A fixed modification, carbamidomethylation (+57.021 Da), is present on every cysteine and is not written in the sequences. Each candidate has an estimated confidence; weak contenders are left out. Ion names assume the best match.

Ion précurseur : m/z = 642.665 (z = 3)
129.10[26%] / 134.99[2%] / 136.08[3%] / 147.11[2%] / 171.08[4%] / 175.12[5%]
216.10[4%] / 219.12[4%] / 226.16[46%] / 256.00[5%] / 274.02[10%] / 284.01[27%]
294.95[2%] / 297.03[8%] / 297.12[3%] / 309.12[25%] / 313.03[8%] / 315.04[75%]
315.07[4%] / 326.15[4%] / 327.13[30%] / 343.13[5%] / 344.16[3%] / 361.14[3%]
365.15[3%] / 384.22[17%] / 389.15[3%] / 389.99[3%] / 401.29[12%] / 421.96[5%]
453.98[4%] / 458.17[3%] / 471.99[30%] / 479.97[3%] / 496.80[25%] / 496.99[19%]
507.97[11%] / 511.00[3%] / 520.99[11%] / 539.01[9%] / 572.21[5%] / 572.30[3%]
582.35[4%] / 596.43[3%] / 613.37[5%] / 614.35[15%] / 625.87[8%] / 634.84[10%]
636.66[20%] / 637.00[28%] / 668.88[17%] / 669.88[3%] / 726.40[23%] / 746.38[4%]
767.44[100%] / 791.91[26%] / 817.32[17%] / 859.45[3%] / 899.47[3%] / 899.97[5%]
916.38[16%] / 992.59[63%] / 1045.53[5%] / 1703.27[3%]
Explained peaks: 175.12 [y1], 216.10 [b2], 226.16 [int PK], 326.15 [b3-H2O], 327.13 [b3-NH3], 344.16 [b3], 361.14 [int DSSA], 384.22 [y7++], 401.29 [y3], 458.17 [b4-NH3], 496.80 [y9++], 572.21 [b5-H2O], 613.37 [y5], 636.66 [parent-H2O+++], 637.00 [parent-NH3+++], 668.88 [y13++], 726.40 [y14++], 767.44 [y7], 791.91 [y15++], 817.32 [b8-H2O], 899.47 [y17++], 899.97 [y17++ 13C], 916.38 [b9-H2O], 992.59 [y9]
Call: QSQMDSSAVPKPGPDLLR
Match probability: 99%
Could also be: n/a
Mods: none | Molecular formula: C81H136N24O28S | Calculated monoisotopic mass: 1924.9677 Da | Backbone bonds with an ion: 10 of 17 | Taxon: Homo sapiens | Measured neutral mass: 1924.973 Da | Order taken from the database: S6-V9, P10-K11, P12-G13, P14-D15

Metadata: Sample organism: Homo sapiens. The proteins were cleaved with trypsin. Note that fragmentation was by HCD.